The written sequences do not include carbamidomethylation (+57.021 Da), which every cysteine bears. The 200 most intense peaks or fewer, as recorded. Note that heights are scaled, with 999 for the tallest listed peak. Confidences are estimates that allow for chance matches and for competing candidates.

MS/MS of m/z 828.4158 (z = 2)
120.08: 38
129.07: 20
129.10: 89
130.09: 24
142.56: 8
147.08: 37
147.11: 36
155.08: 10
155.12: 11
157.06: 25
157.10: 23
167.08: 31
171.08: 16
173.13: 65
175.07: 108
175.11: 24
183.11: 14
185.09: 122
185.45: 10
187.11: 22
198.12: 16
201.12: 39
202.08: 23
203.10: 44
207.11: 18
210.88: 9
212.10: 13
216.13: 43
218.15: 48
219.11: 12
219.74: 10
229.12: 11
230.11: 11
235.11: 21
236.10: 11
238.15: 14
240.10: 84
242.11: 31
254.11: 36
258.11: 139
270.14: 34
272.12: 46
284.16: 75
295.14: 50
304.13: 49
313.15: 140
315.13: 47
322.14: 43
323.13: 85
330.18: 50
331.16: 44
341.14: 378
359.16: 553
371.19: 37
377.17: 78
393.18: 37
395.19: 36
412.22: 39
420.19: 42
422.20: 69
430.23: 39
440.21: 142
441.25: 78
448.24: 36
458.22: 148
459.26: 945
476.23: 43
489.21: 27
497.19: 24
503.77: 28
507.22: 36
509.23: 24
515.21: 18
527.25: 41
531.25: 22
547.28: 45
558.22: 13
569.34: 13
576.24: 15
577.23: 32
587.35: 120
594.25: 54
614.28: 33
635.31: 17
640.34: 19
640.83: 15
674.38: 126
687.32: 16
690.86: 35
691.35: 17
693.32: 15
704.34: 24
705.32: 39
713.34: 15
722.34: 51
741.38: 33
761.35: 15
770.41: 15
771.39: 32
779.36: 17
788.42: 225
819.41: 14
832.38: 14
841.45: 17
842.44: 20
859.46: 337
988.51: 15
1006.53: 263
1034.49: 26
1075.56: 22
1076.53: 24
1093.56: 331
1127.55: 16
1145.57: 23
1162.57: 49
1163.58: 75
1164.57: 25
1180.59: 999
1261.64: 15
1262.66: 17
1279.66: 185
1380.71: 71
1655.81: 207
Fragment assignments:
- 120.08: imm F
- 129.10: y1-H2O
- 130.09: y1-NH3
- 147.08: a2
- 147.11: y1
- 155.08: internal PG
- 157.06: b2-H2O
- 175.07: b2
- 175.11: internal TT-CO
- 185.09: internal TT-H2O
- 187.11: internal VS
- 198.12: internal SK-H2O
- 201.12: y2-NH3
- 202.08: internal NS
- 203.10: internal TT
- 207.11: internal SF-CO
- 216.13: internal SK
- 218.15: y2
- 219.11: internal FA
- 235.11: internal SF
- 242.11: internal PGS
- 258.11: b3-H2O
- 304.13: internal SSF-H2O
- 313.15: internal PGSA
- 322.14: internal SSF
- 330.18: internal NSK
- 359.16: b4-H2O
- 377.17: b4
- 393.18: internal SSFA
- 420.19: internal SFAN
- 430.23: y9²⁺
- 441.25: y5-H2O
- 448.24: a5
- 458.22: b5-H2O
- 459.26: y5
- 476.23: b5
- 503.77: y10²⁺
- 547.28: y11²⁺
- 569.34: y6-H2O
- 587.35: y6
- 640.34: y13²⁺
- 674.38: y7
- 690.86: y14²⁺
- 741.38: y15²⁺
- 770.41: y8-H2O
- 771.39: y8-NH3
- 779.36: b8-H2O
- 788.42: y8
- 819.41: precursor-H2O²⁺
- 841.45: y9-H2O
- 842.44: y9-NH3
- 859.46: y9
- 988.51: y10-H2O
- 1006.53: y10
- 1076.53: y11-NH3
- 1093.56: y11
- 1180.59: y12
- 1261.64: y13-H2O
- 1279.66: y13
- 1380.71: y14
- 1655.81: precursor
Rank 1: SSTTVSSFANSKPGSAK
How sure: very strong
Mods: none; Chemical formula: C69H114N20O27; Theoretical neutral mass: 1654.8162 Da; Intensity explained: 74%; Backbone bonds with an ion: 13 of 16; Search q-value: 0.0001; Measured neutral mass: 1654.817 Da; Order not shown by the fragments: P13-S15

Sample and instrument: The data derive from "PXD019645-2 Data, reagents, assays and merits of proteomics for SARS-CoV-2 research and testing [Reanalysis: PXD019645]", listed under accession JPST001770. Peptides were produced with trypsin as the protease. Instrument used: Orbitrap Fusion Lumos.